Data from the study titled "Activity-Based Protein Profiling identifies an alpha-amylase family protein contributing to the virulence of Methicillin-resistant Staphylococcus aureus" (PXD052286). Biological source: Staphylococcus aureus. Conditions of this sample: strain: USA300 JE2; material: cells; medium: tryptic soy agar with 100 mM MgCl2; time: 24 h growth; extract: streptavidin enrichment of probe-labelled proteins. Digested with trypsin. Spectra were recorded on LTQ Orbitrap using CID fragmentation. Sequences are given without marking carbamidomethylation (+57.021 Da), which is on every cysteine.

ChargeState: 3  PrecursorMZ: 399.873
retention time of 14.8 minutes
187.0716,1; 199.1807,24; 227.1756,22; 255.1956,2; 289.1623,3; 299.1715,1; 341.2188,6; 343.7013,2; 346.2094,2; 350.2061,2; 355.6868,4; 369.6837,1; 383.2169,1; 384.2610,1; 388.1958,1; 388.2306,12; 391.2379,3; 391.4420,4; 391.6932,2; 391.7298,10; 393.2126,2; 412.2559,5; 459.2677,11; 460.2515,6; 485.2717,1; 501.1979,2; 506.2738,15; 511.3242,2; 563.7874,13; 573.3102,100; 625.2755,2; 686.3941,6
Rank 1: ADGHLMINAQK (confidence 90%)
Chemical formula: C50H84N16O16S; Share of listed intensity explained: 15%; Cleavages seen: 5 of 10; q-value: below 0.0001; Neutral mass: 1196.597 Da; Residues the ladder does not order: G3-M6, A9-K11
Annotated peaks:
506.2738  y9++
563.7874  y10++
460.2515  y4
625.2755  b6
346.2094  y3
187.0716  b2
369.6837  b7++